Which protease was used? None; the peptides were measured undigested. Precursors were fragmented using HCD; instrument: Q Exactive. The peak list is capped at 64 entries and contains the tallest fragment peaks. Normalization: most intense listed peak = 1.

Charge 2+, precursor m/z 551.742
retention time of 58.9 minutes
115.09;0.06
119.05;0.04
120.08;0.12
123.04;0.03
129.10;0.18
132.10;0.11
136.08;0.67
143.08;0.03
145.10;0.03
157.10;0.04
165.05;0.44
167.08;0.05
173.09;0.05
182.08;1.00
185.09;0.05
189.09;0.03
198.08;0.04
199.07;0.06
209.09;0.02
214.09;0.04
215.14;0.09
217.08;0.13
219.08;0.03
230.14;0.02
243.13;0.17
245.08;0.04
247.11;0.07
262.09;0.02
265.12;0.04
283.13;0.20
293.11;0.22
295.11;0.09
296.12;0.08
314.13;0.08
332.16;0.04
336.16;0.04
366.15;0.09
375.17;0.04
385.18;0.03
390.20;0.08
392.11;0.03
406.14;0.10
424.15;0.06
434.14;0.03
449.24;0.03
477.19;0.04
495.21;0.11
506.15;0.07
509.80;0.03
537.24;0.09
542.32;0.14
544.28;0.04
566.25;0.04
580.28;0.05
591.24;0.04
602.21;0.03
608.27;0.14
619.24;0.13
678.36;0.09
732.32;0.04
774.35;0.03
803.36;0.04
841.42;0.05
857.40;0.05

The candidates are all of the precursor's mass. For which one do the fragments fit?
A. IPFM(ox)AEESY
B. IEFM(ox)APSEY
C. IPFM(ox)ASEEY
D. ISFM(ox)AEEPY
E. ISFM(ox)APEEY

IEFM(ox)APSEY, listed as B. Tally of matched b and y ions: 1 for A, 7 for B, 1 for C, 1 for D and 1 for E.

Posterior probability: 99%
Labelled peaks: 182.08: y1, 136.08: imm Y, 293.11: y2-H2O, 243.13: b2, 608.27: b5, 217.08: internal SE, 120.08: imm F, 495.21: y4, 406.14: internal EFM(ox)-H2O, 366.15: internal FM(ox)A, 537.24: b4, 215.14: a2, 295.11: internal FM(ox), 314.13: internal PSE, 390.20: b3, 296.12: internal PSE-H2O, 424.15: internal EFM(ox), 199.07: internal SE-H2O, 580.28: a5, 167.08: internal PS-H2O, 185.09: internal PS, 857.40: b8-CH4SO, 566.25: y5, 544.28: b5-CH4SO, 157.10: internal PS-CO, 189.09: internal SE-CO, 774.35: b7-H2O, 219.08: internal M(ox)A